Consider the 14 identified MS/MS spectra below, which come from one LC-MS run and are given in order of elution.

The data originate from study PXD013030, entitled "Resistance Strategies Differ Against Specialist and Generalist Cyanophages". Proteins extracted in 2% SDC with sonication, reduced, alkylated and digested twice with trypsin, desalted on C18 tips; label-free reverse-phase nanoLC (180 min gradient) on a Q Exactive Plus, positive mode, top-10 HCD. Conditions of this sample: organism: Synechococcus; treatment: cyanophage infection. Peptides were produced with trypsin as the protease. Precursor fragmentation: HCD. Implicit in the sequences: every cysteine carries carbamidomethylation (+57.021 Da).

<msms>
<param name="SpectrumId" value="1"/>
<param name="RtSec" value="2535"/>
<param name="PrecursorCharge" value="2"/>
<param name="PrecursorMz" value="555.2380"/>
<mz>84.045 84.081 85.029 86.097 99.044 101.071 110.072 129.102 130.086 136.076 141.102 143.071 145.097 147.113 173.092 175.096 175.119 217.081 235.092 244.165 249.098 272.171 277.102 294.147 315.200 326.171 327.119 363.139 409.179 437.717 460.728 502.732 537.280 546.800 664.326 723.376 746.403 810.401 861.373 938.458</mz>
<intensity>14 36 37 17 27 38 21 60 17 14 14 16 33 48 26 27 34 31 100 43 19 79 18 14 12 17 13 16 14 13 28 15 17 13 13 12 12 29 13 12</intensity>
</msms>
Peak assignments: 84.045 a1, 101.071 imm(Q), 110.072 imm(H), 175.119 y1, 249.098 b2, 363.139 b3, 861.373 y7
Call: [Gln->pyro-Glu]-QHNAEDQER (highly likely)
Theoretical neutral mass: 1108.4534 Da; Explained intensity: 15%; Stretches of unproven order: Q1-H2, A4-E8

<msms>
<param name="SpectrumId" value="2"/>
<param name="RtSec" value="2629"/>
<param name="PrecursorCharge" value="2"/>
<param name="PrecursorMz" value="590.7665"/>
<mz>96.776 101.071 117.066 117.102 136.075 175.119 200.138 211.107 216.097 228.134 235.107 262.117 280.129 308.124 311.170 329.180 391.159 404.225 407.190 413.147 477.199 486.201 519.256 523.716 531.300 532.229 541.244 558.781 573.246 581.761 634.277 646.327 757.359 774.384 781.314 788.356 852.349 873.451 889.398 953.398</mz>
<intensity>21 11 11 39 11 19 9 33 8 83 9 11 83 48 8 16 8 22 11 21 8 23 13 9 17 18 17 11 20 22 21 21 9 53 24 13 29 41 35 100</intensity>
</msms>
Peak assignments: 101.071 imm(Q), 175.119 y1, 200.138 a2, 211.107 b2-NH3, 228.134 b2, 311.170 b3-H2O, 329.180 b3, 391.159 y7 2+, 404.225 y4, 477.199 y9 2+, 519.256 y5, 532.229 y10-H2O 2+, 581.761 precursor-H2O 2+, 634.277 y6, 781.314 y7, 788.356 y8-CH4SO, 852.349 y8, 889.398 y9-CH4SO, 953.398 y9
Call: VQTAM[Oxidation]DDGATR (almost certain)
Theoretical neutral mass: 1179.5190 Da; Explained intensity: 50%; Stretches of unproven order: V1-Q2, G8-T10

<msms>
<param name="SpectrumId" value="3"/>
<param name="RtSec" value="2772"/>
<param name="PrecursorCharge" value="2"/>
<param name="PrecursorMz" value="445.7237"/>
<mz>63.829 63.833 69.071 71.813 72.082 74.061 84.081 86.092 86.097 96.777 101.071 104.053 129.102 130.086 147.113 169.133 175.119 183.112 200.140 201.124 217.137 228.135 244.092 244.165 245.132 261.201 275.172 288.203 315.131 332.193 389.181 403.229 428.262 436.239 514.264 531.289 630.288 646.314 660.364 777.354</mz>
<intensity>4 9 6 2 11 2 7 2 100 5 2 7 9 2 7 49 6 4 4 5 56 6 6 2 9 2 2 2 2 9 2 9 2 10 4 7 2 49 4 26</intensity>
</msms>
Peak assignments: 84.081 imm(K-NH3), 86.097 imm(L/I), 101.071 imm(Q), 104.053 imm(M), 129.102 y1-H2O, 130.086 y1-NH3, 147.113 y1, 217.137 a2, 244.092 internal-DQ, 245.132 b2, 275.172 y2, 315.131 internal-DQA, 332.193 y3, 389.181 y7 2+, 403.229 y4, 514.264 y5-NH3, 531.289 y5, 646.314 y6, 777.354 y7
Call: IMDQAGQK (almost certain)
Theoretical neutral mass: 889.4328 Da; Explained intensity: 69%; Stretches of unproven order: none

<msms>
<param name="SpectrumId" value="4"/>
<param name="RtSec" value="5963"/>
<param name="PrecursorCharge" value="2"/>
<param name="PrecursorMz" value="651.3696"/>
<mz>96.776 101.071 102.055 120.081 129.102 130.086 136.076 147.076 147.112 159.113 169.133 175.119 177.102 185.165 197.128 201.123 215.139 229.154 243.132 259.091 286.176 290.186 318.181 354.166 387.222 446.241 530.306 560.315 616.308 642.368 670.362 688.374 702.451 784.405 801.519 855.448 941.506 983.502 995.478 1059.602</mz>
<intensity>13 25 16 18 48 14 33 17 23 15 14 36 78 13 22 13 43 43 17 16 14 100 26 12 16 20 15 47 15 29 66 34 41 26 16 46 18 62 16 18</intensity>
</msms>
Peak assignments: 102.055 a1, 129.102 y1-H2O, 130.086 y1-NH3, 147.112 y1, 215.139 a2, 243.132 b2, 354.166 b3-H2O, 530.306 y10 2+, 642.368 precursor-H2O 2+, 702.451 y7, 801.519 y8, 1059.602 y10
Call: EIEEVGGKVTLK (highly likely)
Theoretical neutral mass: 1300.7238 Da; Explained intensity: 25%; Stretches of unproven order: E1-I2, G6-L11

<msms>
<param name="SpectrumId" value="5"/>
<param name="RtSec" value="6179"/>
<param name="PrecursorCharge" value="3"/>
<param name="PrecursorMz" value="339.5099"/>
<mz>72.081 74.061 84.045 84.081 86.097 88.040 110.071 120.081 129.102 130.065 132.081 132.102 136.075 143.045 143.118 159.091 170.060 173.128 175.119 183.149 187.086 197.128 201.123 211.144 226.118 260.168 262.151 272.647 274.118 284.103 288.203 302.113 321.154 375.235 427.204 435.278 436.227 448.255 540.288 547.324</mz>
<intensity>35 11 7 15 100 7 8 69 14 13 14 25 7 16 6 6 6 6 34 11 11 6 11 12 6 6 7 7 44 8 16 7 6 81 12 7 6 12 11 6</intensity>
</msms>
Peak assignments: 74.061 imm(T), 86.097 imm(L/I), 88.040 imm(D), 110.071 imm(H), 120.081 imm(F), 175.119 y1, 427.204 y3, 540.288 y4
Call: FTDILHDR (highly likely)
Theoretical neutral mass: 1015.5087 Da; Explained intensity: 36%; Stretches of unproven order: F1-I4, H6-D7

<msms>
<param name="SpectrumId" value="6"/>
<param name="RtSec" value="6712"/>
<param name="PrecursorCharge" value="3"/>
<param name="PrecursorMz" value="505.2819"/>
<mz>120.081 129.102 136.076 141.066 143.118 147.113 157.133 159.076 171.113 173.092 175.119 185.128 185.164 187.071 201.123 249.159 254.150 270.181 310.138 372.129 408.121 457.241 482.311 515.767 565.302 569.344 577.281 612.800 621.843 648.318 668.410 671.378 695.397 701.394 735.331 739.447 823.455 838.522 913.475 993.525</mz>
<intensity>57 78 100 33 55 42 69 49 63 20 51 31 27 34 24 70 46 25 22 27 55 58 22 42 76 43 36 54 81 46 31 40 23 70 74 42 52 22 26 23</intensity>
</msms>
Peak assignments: 173.092 b2, 175.119 y1, 254.150 b3-H2O, 515.767 y9 2+, 565.302 y10 2+, 621.843 y11 2+, 671.378 y12 2+
Call: ATVLVVDDEAAVRR (highly likely)
Theoretical neutral mass: 1512.8260 Da; Explained intensity: 19%; Stretches of unproven order: A1-T2, V6-R13

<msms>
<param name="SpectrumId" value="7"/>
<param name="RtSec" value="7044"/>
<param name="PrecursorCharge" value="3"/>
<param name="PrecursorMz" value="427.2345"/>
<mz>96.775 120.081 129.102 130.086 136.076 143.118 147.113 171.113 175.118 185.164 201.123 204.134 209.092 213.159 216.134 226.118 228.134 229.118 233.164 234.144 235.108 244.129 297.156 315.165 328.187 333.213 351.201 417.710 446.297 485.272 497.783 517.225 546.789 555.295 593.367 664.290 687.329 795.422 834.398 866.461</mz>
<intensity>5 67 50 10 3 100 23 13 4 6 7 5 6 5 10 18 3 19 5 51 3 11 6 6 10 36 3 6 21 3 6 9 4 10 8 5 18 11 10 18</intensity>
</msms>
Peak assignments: 120.081 imm(F), 129.102 y1-H2O, 130.086 y1-NH3, 143.118 a2, 147.113 y1, 171.113 b2, 185.164 internal-LV-CO, 201.123 internal-ID-CO, 213.159 internal-LV, 216.134 y2-H2O, 229.118 internal-ID, 234.144 y2, 244.129 internal-DK, 315.165 internal-DKA, 333.213 y3, 446.297 y4, 485.272 b5, 497.783 y9 2+, 555.295 y10 2+, 593.367 y5, 687.329 b7, 795.422 y7, 834.398 b8, 866.461 y8
Call: GIDKASDFLVSK (almost certain)
Theoretical neutral mass: 1278.6820 Da; Explained intensity: 84%; Stretches of unproven order: G1-I2, S6-D7

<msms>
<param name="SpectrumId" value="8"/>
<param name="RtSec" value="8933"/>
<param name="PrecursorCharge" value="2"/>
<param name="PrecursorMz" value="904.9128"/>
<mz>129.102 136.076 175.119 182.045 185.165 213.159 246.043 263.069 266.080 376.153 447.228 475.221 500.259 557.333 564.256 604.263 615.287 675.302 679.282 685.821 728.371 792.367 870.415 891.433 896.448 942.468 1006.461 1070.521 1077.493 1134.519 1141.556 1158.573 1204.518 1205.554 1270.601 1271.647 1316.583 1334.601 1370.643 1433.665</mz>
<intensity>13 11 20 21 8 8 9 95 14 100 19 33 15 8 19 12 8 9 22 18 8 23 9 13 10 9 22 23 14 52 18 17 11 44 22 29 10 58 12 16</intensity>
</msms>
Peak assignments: 175.119 y1, 185.165 internal-LV-CO, 213.159 internal-LV, 263.069 b2, 376.153 b3, 447.228 a4, 475.221 b4, 500.259 y4-CH4SO, 564.256 y4, 604.263 b5, 615.287 y5-CH4SO, 675.302 b6, 679.282 y5, 728.371 y6-CH4SO, 792.367 y6, 891.433 y7, 942.468 y8-CH4SO, 1006.461 y8, 1070.521 y10-CH4SO, 1077.493 y9, 1134.519 y10, 1141.556 y11-CH4SO, 1205.554 y11, 1270.601 y12-CH4SO, 1316.583 y12-H2O, 1334.601 y12, 1433.665 y13
Call: DM[Oxidation]LVEAGADVLDNQM[Oxidation]R (almost certain)
Theoretical neutral mass: 1807.8080 Da; Explained intensity: 79%; Stretches of unproven order: D1-M2, N13-M15

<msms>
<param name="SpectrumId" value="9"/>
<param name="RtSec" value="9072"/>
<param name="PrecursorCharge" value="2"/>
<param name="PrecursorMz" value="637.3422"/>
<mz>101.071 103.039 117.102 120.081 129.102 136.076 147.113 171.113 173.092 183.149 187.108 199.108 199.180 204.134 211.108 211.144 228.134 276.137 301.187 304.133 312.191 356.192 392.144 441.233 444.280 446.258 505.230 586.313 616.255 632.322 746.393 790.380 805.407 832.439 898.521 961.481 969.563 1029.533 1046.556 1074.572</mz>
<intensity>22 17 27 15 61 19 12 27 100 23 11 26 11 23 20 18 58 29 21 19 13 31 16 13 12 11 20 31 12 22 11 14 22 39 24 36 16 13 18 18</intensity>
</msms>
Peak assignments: 101.071 imm(Q), 120.081 imm(F), 173.092 y2, 211.108 b2-NH3, 228.134 b2, 301.187 y3, 356.192 b3, 392.144 internal-FDE, 505.230 internal-LFDE, 805.407 y7, 1029.533 y9-NH3, 1046.556 y9
Call: VQQLFDELKPG (almost certain)
Theoretical neutral mass: 1272.6714 Da; Explained intensity: 37%; Stretches of unproven order: V1-Q2, F5-L8, P10-G11

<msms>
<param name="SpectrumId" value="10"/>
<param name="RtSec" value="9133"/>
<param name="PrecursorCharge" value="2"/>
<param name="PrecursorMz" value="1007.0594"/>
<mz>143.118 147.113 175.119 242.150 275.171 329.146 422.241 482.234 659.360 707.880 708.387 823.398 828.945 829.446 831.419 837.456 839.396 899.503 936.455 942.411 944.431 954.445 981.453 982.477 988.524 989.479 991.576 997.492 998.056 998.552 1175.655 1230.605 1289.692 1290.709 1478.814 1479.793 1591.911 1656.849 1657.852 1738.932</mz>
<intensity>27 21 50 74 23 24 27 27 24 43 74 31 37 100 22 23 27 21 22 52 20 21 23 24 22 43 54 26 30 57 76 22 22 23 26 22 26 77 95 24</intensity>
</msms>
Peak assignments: 147.113 y1, 275.171 y2, 422.241 y3, 982.477 y9, 998.056 precursor-H2O 2+, 998.552 precursor-NH3 2+, 1478.814 b15, 1591.911 b16, 1738.932 b17
Call: IPRPAAVVVQSGSSELFQK (highly likely)
Theoretical neutral mass: 2012.1055 Da; Explained intensity: 18%; Stretches of unproven order: I1-Q10, S11-E15

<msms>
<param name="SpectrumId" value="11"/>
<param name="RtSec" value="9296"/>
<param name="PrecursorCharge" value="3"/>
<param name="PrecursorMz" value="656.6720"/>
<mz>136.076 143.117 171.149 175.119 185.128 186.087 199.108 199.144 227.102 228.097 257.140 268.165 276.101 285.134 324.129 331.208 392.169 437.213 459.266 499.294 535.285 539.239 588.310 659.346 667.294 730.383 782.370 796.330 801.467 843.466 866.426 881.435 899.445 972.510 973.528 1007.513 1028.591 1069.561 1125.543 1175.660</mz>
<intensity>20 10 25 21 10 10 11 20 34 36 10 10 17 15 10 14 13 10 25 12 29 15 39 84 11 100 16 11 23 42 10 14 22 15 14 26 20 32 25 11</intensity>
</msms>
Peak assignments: 171.149 a2, 175.119 y1, 185.128 internal-IA, 186.087 internal-QG, 199.108 internal-PE-CO, 199.144 b2, 227.102 internal-PE, 268.165 b3-H2O, 331.208 y3, 459.266 y4, 535.285 y10 2+, 588.310 y5, 659.346 y6, 730.383 y7, 843.466 y8, 881.435 b9-H2O, 899.445 b9, 972.510 y9, 1069.561 y10, 1125.543 b11
Call: VVSVNVDDAPEIAAEQGVR (almost certain)
Theoretical neutral mass: 1966.9960 Da; Explained intensity: 65%; Stretches of unproven order: S3-A9, G17-V18

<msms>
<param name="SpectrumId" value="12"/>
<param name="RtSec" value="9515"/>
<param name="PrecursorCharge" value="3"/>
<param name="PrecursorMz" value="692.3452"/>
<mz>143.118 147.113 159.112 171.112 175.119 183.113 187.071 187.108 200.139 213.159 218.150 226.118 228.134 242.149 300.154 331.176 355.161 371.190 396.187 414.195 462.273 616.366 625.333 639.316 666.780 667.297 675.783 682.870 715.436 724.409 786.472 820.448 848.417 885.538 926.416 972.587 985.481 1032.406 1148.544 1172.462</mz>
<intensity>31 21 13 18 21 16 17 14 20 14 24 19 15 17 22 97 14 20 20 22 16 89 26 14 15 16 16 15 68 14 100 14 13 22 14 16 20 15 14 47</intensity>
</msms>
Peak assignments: 143.118 internal-GL-CO, 147.113 y1, 159.112 y3 2+, 171.112 internal-GL, 187.071 internal-DA, 187.108 internal-SV, 200.139 y2-H2O, 213.159 internal-LV, 218.150 y2, 228.134 internal-AVG, 242.149 b3, 300.154 internal-GLE, 371.190 b4, 616.366 y6, 715.436 y7, 786.472 y8, 885.538 y9, 1032.406 b11, 1172.462 b13-H2O
Call: AGLEANGGSCDASVAVGELVAK (highly likely)
Theoretical neutral mass: 2074.0001 Da; Explained intensity: 58%; Stretches of unproven order: A1-L3, A5-D11, A12-S13, G17-L19

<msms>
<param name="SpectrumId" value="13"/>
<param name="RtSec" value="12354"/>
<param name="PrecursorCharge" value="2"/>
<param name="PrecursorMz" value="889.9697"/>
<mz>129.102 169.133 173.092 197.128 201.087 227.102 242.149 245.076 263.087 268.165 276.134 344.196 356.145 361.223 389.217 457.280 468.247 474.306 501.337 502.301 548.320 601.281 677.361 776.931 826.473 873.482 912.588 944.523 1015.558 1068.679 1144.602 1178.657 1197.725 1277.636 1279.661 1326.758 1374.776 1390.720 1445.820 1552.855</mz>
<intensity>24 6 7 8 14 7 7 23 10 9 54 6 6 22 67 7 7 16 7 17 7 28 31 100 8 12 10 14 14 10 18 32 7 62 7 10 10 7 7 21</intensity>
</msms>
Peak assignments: 169.133 internal-PV-CO, 173.092 internal-AE-CO, 197.128 internal-PV, 201.087 internal-AE, 227.102 internal-EP, 242.149 internal-VAA, 245.076 y2-H2O, 263.087 y2, 268.165 internal-PVA, 276.134 b3, 361.223 a4, 389.217 b4, 468.247 internal-PVAAE, 474.306 a5, 502.301 b5, 548.320 internal-PLSHL, 601.281 y6, 677.361 internal-PLSHLE, 1178.657 b11, 1277.636 y12, 1374.776 b13, 1390.720 y13, 1445.820 b14
Call: GAFLIPLSHLEPVAAED (highly likely)
Theoretical neutral mass: 1777.9251 Da; Explained intensity: 62%; Stretches of unproven order: G1-F3, P6-E11, P12-V13, E16-D17
Likely co-fragmented peptide: KVPEEEGVNALIQLIK, 2+, precursor 890.52. Ions: 501.337 y4, 912.588 y8, 1068.679 y10, 1197.725 y11, 1326.758 y12, 1552.855 y14

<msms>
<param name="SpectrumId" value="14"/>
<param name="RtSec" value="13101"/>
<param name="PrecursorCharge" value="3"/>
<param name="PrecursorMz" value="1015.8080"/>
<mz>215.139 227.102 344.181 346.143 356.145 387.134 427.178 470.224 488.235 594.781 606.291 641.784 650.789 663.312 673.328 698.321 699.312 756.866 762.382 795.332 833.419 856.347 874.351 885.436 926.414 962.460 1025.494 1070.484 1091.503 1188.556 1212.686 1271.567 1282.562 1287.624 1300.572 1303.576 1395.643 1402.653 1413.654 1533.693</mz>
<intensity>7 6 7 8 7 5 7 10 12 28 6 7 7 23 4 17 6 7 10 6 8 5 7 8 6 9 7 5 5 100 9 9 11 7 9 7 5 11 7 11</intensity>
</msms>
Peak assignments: 215.139 b2, 227.102 internal-EP, 344.181 internal-ETL, 346.143 internal-VMD, 356.145 internal-PEE, 387.134 internal-PCE, 470.224 b5-H2O, 488.235 b5, 594.781 y11 2+, 606.291 y5, 663.312 y6, 762.382 y7, 833.419 y8, 856.347 b8-H2O, 962.460 y9, 1070.484 b10, 1091.503 y10, 1188.556 y11, 1282.562 b12-H2O, 1287.624 y12, 1300.572 b12, 1395.643 b13-H2O, 1402.653 y13, 1413.654 b13, 1533.693 y14
Call: TIDGTPCEPVETLVMDVPEEAVGGCIEK (almost certain)
Theoretical neutral mass: 3044.4028 Da; Explained intensity: 74%; Stretches of unproven order: T1-I2, D3-T5, P6-V10, E11-T12, G24-K28